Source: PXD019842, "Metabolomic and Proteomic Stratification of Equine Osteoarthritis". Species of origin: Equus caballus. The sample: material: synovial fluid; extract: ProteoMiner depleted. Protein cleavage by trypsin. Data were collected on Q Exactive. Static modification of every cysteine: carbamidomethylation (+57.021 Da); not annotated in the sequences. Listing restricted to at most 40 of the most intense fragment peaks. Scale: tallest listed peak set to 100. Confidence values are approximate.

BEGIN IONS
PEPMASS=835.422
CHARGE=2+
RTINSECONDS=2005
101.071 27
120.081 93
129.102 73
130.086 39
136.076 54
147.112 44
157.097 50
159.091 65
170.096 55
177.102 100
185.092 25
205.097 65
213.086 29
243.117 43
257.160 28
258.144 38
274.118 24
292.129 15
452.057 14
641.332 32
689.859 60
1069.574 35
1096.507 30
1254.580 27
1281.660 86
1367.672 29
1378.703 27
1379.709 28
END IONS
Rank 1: GFSPPDVFVQWLQK with a sodium ion in place of a proton (+21.982 Da) (unlocalised)
Estimated confidence: 0.40
Other candidates: something else, probability 0.60
Observed mass: 1668.829 Da
Peaks accounted for:
147.112,y1
1281.660,y10
641.332,y10++
1378.703,y11
689.859,y11++
205.097,b2
292.129,b3
1096.507,b10
129.102,y1-H2O
130.086,y1-NH3
257.160,y2-H2O
258.144,y2-NH3
274.118,b3-H2O
177.102,a2
157.097,internal SP-CO
185.092,internal SP
101.071,Imm-Q
120.081,Imm-F
159.091,Imm-W
1379.709,y11 M+1